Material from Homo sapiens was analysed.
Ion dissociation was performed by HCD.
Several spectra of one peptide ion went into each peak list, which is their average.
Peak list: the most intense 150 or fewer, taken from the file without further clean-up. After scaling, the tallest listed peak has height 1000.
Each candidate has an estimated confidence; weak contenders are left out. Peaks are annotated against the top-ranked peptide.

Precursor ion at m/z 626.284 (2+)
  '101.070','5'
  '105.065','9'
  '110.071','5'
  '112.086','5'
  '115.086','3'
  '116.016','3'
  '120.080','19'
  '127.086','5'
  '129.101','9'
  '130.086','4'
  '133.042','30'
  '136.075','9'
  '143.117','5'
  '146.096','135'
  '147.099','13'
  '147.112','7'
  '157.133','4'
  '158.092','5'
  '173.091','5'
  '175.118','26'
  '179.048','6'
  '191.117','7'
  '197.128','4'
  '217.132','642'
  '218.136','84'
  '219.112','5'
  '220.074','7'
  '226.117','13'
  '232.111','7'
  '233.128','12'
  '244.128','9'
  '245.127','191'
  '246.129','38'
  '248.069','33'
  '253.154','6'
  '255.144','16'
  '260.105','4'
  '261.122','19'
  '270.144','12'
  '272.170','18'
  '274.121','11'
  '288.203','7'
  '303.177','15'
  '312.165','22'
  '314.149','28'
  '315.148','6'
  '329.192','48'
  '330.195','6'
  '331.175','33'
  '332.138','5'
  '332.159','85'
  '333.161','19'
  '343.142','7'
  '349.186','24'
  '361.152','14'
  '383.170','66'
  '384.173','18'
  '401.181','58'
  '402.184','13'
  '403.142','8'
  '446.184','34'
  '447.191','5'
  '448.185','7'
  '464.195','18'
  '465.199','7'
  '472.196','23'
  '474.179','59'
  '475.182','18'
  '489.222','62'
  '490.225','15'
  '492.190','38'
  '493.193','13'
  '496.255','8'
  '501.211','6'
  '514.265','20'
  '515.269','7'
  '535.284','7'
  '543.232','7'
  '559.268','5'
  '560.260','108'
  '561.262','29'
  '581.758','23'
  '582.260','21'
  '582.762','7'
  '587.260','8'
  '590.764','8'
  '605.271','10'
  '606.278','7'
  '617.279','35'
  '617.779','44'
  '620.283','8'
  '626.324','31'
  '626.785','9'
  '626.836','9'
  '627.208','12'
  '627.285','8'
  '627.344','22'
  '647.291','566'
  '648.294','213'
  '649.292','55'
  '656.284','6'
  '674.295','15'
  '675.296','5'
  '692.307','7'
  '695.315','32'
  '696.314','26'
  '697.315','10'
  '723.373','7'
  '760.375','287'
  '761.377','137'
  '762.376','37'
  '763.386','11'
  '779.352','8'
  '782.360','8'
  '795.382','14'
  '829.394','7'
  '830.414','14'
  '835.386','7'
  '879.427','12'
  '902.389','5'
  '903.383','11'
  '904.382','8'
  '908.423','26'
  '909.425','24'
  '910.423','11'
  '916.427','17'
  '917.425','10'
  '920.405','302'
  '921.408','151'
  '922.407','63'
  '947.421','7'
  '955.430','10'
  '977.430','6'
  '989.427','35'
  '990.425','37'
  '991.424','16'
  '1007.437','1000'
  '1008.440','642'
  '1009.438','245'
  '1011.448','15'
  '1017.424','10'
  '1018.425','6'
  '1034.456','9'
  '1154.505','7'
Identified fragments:
ion	m/z
y1	175.118
y2	303.177
y4	560.260
y6	760.375
y7	920.405
y8	1007.437
y9	1154.505
b2	245.127
b3	332.159
b4	492.190
b6	692.307
y1-17	158.092
y4-17	543.232
y7-18	902.389
y7-17	903.383
y8-18	989.427
b3-18	314.149
b4-18	474.179
b6-18	674.295
a2	217.132
a4	464.195
precursor-18^2+	617.279
internal SC[Carbamidomethyl]-28	220.074
internal PQ	226.117
internal LC[Carbamidomethyl]-28	246.129
internal SC[Carbamidomethyl]	248.069
internal LC[Carbamidomethyl]	274.121
internal C[Carbamidomethyl]SL-18	343.142
internal C[Carbamidomethyl]SL	361.152
internal SC[Carbamidomethyl]SL	448.185
immonium Q	101.070
immonium R-17	112.086
immonium F	120.080
immonium C(cam)	133.042
a2 M+1	218.136
b3-18 M+1	315.148
b3 M+1	333.161
a4 M+1	465.199
b4-18 M+1	475.182
b4 M+1	493.193
y4 M+1	561.262
precursor-18^2+ M+1	617.779
b6-18 M+1	675.296
y6 M+1	761.377
y6 M+2	762.376
y6 M+3	763.386
y7-17 M+1	904.382
y7 M+1	921.408
y7 M+2	922.407
y8-18 M+1	990.425
y8-18 M+2	991.424
y8 M+1	1008.440
y8 M+2	1009.438
Putative peptide: PFSC[Carbamidomethyl]SLC[Carbamidomethyl]PQR
ID confidence: more likely than not
Other possibilities: PFSC[Carbamidomethyl]LSC[Carbamidomethyl]PQR [less likely]